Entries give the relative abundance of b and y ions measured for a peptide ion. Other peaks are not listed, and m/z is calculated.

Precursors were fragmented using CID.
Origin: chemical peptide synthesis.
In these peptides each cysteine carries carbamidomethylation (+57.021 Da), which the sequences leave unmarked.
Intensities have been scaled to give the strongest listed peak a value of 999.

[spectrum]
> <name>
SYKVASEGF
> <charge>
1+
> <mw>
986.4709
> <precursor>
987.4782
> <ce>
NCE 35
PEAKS
  [352.150, 11] (y3)
  [379.198, 42] (b3)
  [439.182, 39] (y4)
  [478.266, 458] (b4)
  [510.219, 25] (y5)
  [549.303, 446] (b5)
  [609.288, 145] (y6)
  [636.335, 265] (b6)
  [737.383, 417] (y7)
  [765.378, 999] (b7)
  [822.399, 370] (b8)
  [900.446, 20] (y8)

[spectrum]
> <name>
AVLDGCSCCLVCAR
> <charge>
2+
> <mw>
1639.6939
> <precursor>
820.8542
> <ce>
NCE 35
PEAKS
  [246.156, 42] (y2)
  [284.197, 22] (b3)
  [399.224, 63] (b4)
  [406.187, 980] (y3)
  [456.245, 17] (b5)
  [505.255, 395] (y4)
  [513.220, 8] (y8²⁺)
  [593.235, 20] (y9²⁺)
  [616.276, 68] (b6)
  [618.339, 138] (y5)
  [621.746, 72] (y10²⁺)
  [679.259, 202] (y11²⁺)
  [703.308, 56] (b7)
  [735.801, 999] (y12²⁺)
  [778.370, 231] (y6)
  [785.336, 25] (y13²⁺)
  [863.339, 61] (b8)
  [938.401, 248] (y7)
  [1023.369, 66] (b9)
  [1025.432, 461] (y8)
  [1136.453, 226] (b10)
  [1185.463, 156] (y9)
  [1235.522, 629] (b11)
  [1242.485, 378] (y10)
  [1357.512, 227] (y11)
  [1395.552, 102] (b12)
  [1466.589, 107] (b13)
  [1470.596, 43] (y12)

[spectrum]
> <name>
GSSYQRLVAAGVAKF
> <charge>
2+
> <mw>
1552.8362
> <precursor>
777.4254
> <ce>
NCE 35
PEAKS
  [232.093, 2] (b3)
  [294.181, 125] (y2)
  [332.195, 14] (y7²⁺)
  [365.218, 136] (y3)
  [395.156, 13] (b4)
  [438.271, 29] (y9²⁺)
  [446.238, 50] (b8²⁺)
  [464.287, 35] (y4)
  [516.322, 18] (y10²⁺)
  [517.275, 41] (b10²⁺)
  [521.308, 178] (y5)
  [523.215, 38] (b5)
  [545.786, 130] (b11²⁺)
  [580.351, 29] (y11²⁺)
  [592.345, 141] (y6)
  [595.320, 159] (b12²⁺)
  [663.382, 315] (y7)
  [679.316, 125] (b6)
  [694.886, 541] (b14²⁺)
  [705.399, 46] (y13²⁺)
  [762.451, 127] (y8)
  [792.400, 65] (b7)
  [875.535, 39] (y9)
  [891.468, 481] (b8)
  [962.505, 377] (b9)
  [1031.636, 54] (y10)
  [1033.542, 520] (b10)
  [1090.564, 259] (b11)
  [1159.695, 24] (y11)
  [1189.632, 945] (b12)
  [1260.670, 999] (b13)
  [1388.765, 9] (b14)
  [1409.790, 2] (y13)